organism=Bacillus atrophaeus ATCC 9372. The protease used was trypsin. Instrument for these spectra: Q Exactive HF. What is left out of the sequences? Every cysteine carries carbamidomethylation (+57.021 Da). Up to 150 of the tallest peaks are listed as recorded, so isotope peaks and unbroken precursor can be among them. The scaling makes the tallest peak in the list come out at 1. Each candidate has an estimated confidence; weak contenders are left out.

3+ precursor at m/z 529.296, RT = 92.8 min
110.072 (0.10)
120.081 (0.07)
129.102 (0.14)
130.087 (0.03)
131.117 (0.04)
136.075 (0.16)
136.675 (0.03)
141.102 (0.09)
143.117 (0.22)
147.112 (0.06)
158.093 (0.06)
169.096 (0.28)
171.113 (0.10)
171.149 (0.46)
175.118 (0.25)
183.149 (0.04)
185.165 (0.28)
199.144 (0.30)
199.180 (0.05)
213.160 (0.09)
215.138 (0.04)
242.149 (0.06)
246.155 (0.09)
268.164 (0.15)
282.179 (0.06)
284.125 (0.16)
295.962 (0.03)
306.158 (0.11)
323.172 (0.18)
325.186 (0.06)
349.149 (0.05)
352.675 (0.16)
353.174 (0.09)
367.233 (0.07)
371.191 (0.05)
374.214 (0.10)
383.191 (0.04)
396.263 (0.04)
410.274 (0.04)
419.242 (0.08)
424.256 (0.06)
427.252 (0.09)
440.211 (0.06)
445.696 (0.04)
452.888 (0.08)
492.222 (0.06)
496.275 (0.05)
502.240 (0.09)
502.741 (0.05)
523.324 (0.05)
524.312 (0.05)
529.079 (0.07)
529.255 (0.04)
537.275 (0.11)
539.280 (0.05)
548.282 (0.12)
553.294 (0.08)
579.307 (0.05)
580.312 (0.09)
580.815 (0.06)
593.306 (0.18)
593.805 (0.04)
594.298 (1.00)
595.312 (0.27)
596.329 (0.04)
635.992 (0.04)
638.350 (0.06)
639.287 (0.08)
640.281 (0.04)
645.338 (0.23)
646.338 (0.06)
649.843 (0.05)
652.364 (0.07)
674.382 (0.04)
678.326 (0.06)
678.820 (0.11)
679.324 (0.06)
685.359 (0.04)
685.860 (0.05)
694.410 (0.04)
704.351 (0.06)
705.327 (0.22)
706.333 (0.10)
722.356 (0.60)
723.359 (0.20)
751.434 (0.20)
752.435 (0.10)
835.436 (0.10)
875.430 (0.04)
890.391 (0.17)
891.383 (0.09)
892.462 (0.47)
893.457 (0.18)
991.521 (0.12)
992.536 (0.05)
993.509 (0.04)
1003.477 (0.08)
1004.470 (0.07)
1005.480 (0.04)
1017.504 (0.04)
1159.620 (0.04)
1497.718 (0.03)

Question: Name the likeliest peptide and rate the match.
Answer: VVIDPAVGLQGYQAR (99%)

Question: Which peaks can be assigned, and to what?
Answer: {"136.075": "imm. Y", "141.102": "int(PA-CO)", "143.117": "int(AV-CO)", "158.093": "y1-NH3", "169.096": "int(PA)", "171.113": "int(AV)", "171.149": "a2", "175.118": "y1", "199.144": "b2", "242.149": "int(LQ)", "246.155": "y2", "268.164": "int(PAV)", "284.125": "int(DPA)", "325.186": "int(PAVG)", "349.149": "int(QGY)", "374.214": "y3", "383.191": "int(DPAV)", "427.252": "b4", "496.275": "y9²⁺", "524.312": "b5", "537.275": "y4", "580.312": "y11²⁺", "580.815": "y11²⁺ M+1", "594.298": "y5", "685.359": "y13-H2O²⁺", "685.860": "y13-NH3²⁺", "694.410": "b7", "705.327": "y6-NH3", "706.333": "y6-NH3 M+1", "722.356": "y6", "723.359": "y6 M+1", "751.434": "b8", "752.435": "b8 M+1", "835.436": "y7", "875.430": "y8-NH3", "892.462": "y8", "991.521": "y9", "1159.620": "y11"}
Likely co-fragmented peptide: VLQEILGGHFGEMR (3+), giving b2 213.160, y2 306.158, y4 492.222, y5 639.287, y8 890.391, y9 1003.477